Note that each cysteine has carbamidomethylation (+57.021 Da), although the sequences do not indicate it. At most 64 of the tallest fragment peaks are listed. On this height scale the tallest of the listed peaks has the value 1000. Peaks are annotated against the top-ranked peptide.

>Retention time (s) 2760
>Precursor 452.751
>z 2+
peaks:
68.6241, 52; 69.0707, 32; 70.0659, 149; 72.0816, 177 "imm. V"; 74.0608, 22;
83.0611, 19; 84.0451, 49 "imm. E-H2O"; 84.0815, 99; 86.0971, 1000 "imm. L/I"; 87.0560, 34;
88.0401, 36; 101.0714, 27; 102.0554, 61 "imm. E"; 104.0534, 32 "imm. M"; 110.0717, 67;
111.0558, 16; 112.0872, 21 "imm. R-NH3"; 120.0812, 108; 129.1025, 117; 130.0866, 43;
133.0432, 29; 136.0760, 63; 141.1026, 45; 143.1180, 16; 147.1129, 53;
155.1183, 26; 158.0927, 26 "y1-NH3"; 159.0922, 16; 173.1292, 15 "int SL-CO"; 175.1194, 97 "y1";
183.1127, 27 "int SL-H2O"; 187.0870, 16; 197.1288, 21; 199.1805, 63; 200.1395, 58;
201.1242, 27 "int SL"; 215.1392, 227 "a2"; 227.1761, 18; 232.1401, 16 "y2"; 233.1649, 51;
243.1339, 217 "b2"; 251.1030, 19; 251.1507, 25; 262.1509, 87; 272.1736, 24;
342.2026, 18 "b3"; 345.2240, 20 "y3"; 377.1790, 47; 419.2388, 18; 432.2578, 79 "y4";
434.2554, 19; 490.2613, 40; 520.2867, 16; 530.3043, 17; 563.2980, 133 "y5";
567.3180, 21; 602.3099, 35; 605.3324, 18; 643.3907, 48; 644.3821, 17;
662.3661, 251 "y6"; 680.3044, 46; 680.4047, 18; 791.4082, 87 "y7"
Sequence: IEVMSLGR (0.99)
Modified residues: none
Explained intensity: 59%
Cleavages seen: 7 of 7
Residues the ladder does not order: none

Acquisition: Species listed for the study: Homo sapiens and Mus musculus. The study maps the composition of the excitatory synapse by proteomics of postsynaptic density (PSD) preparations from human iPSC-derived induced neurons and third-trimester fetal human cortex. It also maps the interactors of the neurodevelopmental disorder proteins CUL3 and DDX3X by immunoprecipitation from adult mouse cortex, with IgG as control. Conditions of this sample: strain: hiPSC-derived induced neurons; material: induced neurons; time: 3 weeks; extract: postsynaptic density fraction. Protein cleavage by trypsin. The mass spectrometer used was Q Exactive, with HCD as the fragmentation method.